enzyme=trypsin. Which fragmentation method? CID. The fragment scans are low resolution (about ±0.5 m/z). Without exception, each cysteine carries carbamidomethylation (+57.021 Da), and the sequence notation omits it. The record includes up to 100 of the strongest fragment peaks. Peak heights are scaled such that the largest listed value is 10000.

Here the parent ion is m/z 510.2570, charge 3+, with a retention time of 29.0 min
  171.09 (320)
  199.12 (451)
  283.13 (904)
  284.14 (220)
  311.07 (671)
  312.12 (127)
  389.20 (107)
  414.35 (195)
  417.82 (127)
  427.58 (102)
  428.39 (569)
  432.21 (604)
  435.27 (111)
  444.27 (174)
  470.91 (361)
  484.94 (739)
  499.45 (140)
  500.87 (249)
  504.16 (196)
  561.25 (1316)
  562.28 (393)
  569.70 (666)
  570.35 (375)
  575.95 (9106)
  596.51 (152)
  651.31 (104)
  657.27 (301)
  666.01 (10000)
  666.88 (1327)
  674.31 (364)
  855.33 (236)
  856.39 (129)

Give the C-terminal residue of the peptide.
Lysine [K].

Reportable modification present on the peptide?
No, nothing to report.

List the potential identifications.
VVPHVYCIGDANGK (confidence 99%)

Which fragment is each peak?
ion	m/z
y12^2	666.01
y6	561.25
b8^2	484.94
b7^2	428.39
b2	199.12
y6+i	562.28
y7	674.31
a2	171.09
b7	855.33
b7+i	856.39
y4	389.20